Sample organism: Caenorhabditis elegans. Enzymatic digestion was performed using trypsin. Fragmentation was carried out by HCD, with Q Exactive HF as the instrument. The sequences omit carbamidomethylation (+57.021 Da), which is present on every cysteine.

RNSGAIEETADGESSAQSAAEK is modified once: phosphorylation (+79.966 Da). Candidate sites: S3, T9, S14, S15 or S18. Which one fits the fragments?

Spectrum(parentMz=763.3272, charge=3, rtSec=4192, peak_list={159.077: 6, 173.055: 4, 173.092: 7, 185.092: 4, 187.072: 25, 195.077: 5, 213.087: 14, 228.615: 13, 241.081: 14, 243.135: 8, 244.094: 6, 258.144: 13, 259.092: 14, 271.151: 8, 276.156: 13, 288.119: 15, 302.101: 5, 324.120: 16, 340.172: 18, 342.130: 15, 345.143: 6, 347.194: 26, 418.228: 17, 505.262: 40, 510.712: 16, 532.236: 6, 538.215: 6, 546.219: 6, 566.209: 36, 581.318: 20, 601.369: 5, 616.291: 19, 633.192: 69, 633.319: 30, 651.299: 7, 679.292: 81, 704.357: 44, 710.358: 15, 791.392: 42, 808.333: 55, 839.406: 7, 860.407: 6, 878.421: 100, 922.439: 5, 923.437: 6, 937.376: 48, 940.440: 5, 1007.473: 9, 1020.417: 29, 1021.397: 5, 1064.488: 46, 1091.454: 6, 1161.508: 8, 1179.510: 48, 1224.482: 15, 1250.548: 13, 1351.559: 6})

Judged by b5 at 566.209, b6 at 679.292 and b7 at 808.333, the fit is to S3 and not to T9. Ion evidence (b6 at 679.292, b7 at 808.333 and y9 at 878.421) fits S3, not S14. Fits S3, not S15: b6 at 679.292, b7 at 808.333 and y9 at 878.421. The modification is on S3: RNS(ph)GAIEETADGESSAQSAAEK.

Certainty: 99%
Interpreted peaks: 159.077 (internal SA), 173.055 (internal DG), 173.092 (internal TA), 187.072 (internal AD), 241.081 (internal EE-H2O), 243.135 (internal IE), 244.094 (internal ADG), 258.144 (y2-H2O), 259.092 (internal EE), 271.151 (b2), 276.156 (y2), 288.119 (internal TAD), 340.172 (b3-H3PO4), 345.143 (internal TADG), 347.194 (y3), 418.228 (y4), 505.262 (y5), 510.712 (b9-H2O^2), 538.215 (a5), 566.209 (b5), 581.318 (b6-H3PO4), 616.291 (y6-NH3), 633.319 (y6), 651.299 (a6), 679.292 (b6), 704.357 (y7), 710.358 (b7-H3PO4), 791.392 (y8), 808.333 (b7), 839.406 (b8-H3PO4), 860.407 (y9-H2O), 878.421 (y9), 937.376 (b8), 940.440 (b9-H3PO4), 1007.473 (y10), 1020.417 (b9-H2O), 1021.397 (b9-NH3), 1064.488 (y11), 1091.454 (b10-H2O), 1161.508 (y12-H2O), 1179.510 (y12), 1224.482 (b11), 1250.548 (y13)